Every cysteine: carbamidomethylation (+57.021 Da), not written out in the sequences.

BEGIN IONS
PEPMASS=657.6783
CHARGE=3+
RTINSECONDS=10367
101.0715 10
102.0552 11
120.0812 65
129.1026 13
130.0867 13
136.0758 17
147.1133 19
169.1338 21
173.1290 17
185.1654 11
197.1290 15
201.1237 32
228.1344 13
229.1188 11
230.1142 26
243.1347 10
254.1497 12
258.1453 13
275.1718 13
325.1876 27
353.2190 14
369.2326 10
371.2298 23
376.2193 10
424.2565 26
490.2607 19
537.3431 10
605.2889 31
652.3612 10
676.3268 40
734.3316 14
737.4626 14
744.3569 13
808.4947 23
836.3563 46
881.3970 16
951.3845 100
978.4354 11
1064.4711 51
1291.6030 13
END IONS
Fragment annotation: 129.1026: y1-H2O; 130.0867: y1-NH3; 147.1133: y1; 169.1338: internal-PV-CO; 173.1290: a2; 197.1290: internal-PV; 201.1237: b2; 228.1344: internal-VGA; 229.1188: internal-IN(+0.98); 230.1142: internal-TGA; 254.1497: internal-PVG; 258.1453: y3-NH3; 275.1718: y3; 325.1876: internal-PVGA; 353.2190: b4-H2O; 371.2298: b4; 376.2193: y4; 424.2565: internal-PVGAV; 490.2607: y5; 537.3431: internal-PVGAVI; 605.2889: y6; 676.3268: y7; 737.4626: b8; 744.3569: y15²⁺; 808.4947: b9; 836.3563: y8; 951.3845: y9; 1064.4711: y10; 1291.6030: y13
Sequence: ISLGLPVGAVIN(+0.98)CADNTGAK, 99%
Modified residues: deamidation on N12
Elemental formula: C84H143N23O29S
Mass error: -0.6 ppm
Bonds covered: 15 of 19
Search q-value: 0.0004
Measured neutral mass: 1970.013 Da

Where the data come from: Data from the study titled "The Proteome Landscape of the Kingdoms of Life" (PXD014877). Sample details: organism: Gallus gallus; fraction: high-pH fraction 7. Protease: trypsin. Fragmentation was carried out by HCD, with Q Exactive as the instrument.